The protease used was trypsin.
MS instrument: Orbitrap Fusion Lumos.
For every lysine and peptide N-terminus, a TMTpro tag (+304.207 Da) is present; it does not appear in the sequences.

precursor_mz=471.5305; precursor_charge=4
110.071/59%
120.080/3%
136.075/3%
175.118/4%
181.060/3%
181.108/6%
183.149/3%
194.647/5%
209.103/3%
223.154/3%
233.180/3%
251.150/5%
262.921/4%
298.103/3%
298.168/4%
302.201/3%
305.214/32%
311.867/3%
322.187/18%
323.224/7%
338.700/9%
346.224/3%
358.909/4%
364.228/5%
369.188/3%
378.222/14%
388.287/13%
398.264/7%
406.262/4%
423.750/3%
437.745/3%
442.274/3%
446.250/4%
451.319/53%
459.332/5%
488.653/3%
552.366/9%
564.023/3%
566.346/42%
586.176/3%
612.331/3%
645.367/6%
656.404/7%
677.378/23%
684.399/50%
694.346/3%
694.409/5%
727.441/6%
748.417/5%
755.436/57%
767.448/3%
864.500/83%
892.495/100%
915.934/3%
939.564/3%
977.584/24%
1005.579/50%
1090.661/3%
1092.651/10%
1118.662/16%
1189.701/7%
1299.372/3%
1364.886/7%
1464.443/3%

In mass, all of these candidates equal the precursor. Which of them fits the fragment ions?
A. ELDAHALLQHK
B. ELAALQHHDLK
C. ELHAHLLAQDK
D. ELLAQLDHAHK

Which one? C, ELHAHLLAQDK.

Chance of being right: 99%
Marked peaks: 451.319 is y1, 566.346 is y2, 694.409 is y3, 684.399 is b3, 755.436 is b4, 378.222 is b4^2+, 892.495 is b5, 298.168 is b5^3+, 1005.579 is b6, 1118.662 is b7, 1189.701 is b8, 677.378 is y3-17, 338.700 is y3-18^2+, 748.417 is y4-17, 437.745 is b5-18^2+, 406.262 is a1, 656.404 is a3, 727.441 is a4, 864.500 is a5, 977.584 is a6, 1090.661 is a7, 181.108 is int. HA-28, 209.103 is int. HA, 223.154 is int. LH-28, 251.150 is int. LH, 322.187 is int. LHA, 110.071 is immonium H, 305.214 is intact tag